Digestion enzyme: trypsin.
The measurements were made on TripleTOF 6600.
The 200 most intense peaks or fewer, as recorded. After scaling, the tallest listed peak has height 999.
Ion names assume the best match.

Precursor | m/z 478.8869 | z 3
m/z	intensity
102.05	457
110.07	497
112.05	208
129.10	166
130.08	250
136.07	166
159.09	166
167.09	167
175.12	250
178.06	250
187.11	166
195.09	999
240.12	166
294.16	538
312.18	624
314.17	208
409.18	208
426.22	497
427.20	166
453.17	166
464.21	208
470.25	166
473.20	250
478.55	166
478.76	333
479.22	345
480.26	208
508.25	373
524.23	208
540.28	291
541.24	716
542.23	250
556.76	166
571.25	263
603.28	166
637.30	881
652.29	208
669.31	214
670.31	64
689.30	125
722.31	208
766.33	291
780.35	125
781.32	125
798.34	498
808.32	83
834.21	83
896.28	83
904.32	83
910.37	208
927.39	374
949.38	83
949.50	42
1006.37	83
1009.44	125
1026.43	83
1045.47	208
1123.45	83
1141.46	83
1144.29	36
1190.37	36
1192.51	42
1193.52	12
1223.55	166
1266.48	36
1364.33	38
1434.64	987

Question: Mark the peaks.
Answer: {"195.09": "b2", "637.30": "b6", "541.24": "y4", "312.18": "y2", "294.16": "b3", "798.34": "y6", "110.07": "H immonium", "102.05": "E immonium", "927.39": "y7", "508.25": "b5", "766.33": "b7", "571.25": "y9^2", "175.12": "y1", "473.20": "precursor-NH3^3", "669.31": "y5", "409.18": "b4", "464.21": "y7^2", "480.26": "a5", "652.29": "y5-NH3", "910.37": "y7-NH3", "524.23": "y4-NH3", "167.09": "a2", "427.20": "y3", "1223.55": "y10-NH3", "689.30": "y11^2", "780.35": "y6-H2O", "781.32": "y6-NH3", "1009.44": "y8-NH3", "1123.45": "b10", "1141.46": "y9", "670.31": "y5 isotope"}

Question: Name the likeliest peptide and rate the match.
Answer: GHVDVEEQNDHR
Est. probability: 90%
Could also be: n/a

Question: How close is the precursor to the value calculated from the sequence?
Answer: The m/z calculates to 478.8834, so the error is +7.3 ppm.

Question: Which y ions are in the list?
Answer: y1, y2, y3, y4, y5, y6, y7, y9 and y11.

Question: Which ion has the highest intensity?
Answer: m/z 195.09 is assigned as b2, that is, the first 2 residues (GH), charge 1+.

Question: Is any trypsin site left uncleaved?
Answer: No.